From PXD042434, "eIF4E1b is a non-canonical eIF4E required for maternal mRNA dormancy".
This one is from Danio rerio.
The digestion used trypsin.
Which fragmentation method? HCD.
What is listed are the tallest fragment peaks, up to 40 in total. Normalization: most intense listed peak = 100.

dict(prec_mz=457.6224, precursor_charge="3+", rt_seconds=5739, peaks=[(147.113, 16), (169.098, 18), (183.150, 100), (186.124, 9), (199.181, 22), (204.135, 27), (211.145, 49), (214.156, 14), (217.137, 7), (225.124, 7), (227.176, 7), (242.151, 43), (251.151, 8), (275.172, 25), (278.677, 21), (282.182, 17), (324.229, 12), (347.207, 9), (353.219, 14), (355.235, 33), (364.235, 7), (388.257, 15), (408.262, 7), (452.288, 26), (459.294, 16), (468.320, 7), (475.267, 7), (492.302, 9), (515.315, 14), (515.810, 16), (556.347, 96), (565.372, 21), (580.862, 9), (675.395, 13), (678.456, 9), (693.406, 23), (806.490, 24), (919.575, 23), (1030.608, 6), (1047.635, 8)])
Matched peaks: 147.113 y1; 204.135 y2; 275.172 y3; 388.257 y4; 459.294 y5; 556.347 y6; 278.677 y6²⁺; 693.406 y7; 347.207 y7²⁺; 806.490 y8; 919.575 y9; 1047.635 y10; 580.862 y11²⁺; 211.145 b2; 324.229 b3; 452.288 b4; 565.372 b5; 678.456 b6; 408.262 b7²⁺; 492.302 b9²⁺; 186.124 y2-H2O; 1030.608 y10-NH3; 515.810 y10-NH3²⁺; 183.150 a2; 169.098 internal-PA; 199.181 internal-LI-CO; 214.156 internal-IQ-CO; 227.176 internal-LI; 242.151 internal-IQ; 251.151 internal-LH; 282.182 internal-PAL; 353.219 internal-PALA; 355.235 internal-LIQ; 364.235 internal-ILH; 468.320 internal-LIQI
Best hit: PLIQILHPALAGK
Probability correct: 99%
Other candidates: n/a
Modified residues: none; Chemical formula: C65H111N17O15; Calculated monoisotopic mass: 1369.8446 Da; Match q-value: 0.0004; Protein's organism: Danio rerio; Stretches of unproven order: P1-L2